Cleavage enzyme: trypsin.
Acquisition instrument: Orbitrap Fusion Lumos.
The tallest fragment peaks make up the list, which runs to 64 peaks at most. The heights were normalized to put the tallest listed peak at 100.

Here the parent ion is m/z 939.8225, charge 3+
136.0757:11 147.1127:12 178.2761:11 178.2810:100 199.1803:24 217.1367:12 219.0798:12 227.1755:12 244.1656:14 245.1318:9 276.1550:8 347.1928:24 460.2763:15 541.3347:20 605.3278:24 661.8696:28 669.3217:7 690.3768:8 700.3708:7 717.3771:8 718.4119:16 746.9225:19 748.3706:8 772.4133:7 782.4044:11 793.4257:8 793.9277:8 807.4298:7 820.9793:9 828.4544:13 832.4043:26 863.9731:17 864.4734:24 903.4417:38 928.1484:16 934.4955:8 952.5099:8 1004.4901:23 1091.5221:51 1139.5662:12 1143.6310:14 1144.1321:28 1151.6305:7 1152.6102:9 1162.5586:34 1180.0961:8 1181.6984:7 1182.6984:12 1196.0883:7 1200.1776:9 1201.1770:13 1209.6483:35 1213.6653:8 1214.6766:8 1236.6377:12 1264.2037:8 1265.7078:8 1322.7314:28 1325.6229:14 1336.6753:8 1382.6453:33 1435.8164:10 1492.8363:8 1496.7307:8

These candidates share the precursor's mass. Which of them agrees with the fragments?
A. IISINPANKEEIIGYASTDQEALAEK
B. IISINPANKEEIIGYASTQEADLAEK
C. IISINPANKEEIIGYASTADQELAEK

Option: C; peptide: IISINPANKEEIIGYASTADQELAEK.

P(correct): 0.99
Ions assigned: 136.0757 [immonium Y], 147.1127 [y1], 199.1803 [a2], 227.1755 [b2], 276.1550 [y2], 347.1928 [y3], 460.2763 [y4], 541.3347 [b5], 605.3278 [b11++], 661.8696 [b12++], 669.3217 [PANKEE internal], 717.3771 [y6], 718.4119 [b13++], 746.9225 [b14++], 748.3706 [y14++], 828.4544 [b15++], 832.4043 [y7], 863.9731 [b16++], 864.4734 [b16++ iso1], 903.4417 [y8], 1004.4901 [y9], 1091.5221 [y10], 1162.5586 [y11], 1196.0883 [y22++], 1209.6483 [b11], 1322.7314 [b12], 1325.6229 [y12], 1382.6453 [y13], 1435.8164 [b13], 1492.8363 [b14]